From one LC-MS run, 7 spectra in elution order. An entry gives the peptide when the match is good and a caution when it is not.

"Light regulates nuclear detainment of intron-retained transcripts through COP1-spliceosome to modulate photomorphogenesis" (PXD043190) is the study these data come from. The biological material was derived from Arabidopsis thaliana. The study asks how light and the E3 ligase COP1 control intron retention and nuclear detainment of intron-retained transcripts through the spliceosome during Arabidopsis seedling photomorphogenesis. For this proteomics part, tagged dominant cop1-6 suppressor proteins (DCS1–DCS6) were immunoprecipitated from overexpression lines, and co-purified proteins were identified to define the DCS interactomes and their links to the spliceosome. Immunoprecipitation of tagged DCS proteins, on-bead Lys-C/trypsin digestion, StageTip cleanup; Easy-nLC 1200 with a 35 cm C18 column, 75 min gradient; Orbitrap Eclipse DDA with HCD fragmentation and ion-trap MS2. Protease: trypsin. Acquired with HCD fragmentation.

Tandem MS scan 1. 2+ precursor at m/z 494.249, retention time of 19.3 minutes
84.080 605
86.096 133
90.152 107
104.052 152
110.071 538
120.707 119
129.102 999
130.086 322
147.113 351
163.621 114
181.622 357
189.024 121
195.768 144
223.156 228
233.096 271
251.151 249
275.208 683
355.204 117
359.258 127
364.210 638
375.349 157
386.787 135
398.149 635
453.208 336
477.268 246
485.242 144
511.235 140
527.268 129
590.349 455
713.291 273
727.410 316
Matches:
1. LHEMDSKK (prob. 0.40)
Neutral mass: 986.483 Da
Peaks accounted for:
y1: 147.113
y2: 275.208
y4: 477.268
b2: 251.151
b4: 511.235
b6: 713.291
y1-H2O: 129.102
y1-NH3: 130.086
a2: 223.156
parent-H2O^2: 485.242
int HEM: 398.149
Imm-K-NH3: 84.080
Imm-L/I: 86.096
Imm-M: 104.052
Imm-H: 110.071

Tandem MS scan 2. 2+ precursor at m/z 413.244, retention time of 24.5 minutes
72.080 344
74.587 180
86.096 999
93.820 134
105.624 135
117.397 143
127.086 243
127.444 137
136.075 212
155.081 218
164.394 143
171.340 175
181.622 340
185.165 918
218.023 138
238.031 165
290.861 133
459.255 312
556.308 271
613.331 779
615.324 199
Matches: unidentified
Neutral mass: 824.473 Da

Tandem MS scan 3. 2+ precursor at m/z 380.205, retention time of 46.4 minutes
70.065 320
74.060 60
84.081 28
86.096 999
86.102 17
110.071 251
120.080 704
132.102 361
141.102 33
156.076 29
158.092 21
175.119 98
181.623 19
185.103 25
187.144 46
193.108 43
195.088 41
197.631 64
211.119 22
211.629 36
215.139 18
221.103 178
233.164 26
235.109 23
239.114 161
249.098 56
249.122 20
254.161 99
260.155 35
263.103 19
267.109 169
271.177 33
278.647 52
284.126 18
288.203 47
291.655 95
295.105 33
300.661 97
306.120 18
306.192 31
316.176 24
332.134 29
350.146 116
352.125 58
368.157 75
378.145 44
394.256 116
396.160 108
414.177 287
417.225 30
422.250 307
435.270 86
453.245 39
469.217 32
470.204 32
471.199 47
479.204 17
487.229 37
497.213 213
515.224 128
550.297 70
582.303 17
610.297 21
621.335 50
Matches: no confident match
Neutral mass: 758.395 Da

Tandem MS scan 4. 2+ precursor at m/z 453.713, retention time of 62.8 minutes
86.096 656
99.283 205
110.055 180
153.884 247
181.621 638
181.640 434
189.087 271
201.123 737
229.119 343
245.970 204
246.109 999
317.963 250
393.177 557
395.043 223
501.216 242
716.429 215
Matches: no confident match
Neutral mass: 905.411 Da

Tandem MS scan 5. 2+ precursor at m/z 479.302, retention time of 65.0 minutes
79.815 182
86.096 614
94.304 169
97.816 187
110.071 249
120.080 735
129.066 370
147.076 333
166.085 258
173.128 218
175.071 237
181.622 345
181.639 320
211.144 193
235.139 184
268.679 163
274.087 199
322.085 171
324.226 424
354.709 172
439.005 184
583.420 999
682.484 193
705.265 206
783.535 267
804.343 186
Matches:
1. SSTVPLLIK (prob. 0.65)
Neutral mass: 956.589 Da
Peaks accounted for:
y5: 583.420
y6: 682.484
y7: 783.535
b2: 175.071
a2: 147.076
int PLL: 324.226
Imm-L/I: 86.096

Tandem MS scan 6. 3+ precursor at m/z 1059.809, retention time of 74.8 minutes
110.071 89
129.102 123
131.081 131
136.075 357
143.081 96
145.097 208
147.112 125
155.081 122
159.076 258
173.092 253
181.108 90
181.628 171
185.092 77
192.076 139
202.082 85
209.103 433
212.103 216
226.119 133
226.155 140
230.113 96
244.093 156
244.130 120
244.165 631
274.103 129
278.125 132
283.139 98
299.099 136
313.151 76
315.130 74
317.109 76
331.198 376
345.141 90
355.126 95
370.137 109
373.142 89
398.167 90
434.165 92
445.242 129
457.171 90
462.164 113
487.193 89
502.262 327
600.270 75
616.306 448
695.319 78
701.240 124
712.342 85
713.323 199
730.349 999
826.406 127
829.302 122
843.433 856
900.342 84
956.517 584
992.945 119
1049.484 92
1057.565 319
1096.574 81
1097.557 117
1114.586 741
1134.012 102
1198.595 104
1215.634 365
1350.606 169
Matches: no peptide assigned
Neutral mass: 3176.405 Da

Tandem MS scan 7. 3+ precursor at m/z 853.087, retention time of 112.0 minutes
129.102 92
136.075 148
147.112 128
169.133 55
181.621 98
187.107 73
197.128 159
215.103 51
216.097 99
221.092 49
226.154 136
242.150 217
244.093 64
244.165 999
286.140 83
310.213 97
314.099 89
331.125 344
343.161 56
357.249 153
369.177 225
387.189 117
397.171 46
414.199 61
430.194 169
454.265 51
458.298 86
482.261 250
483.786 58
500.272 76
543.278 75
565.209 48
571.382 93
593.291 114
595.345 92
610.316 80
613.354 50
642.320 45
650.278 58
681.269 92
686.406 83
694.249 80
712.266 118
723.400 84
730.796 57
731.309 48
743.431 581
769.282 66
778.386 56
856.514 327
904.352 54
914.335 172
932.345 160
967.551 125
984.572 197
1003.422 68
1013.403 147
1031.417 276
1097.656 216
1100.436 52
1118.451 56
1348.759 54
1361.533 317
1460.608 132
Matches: no reliable match
Neutral mass: 2556.239 Da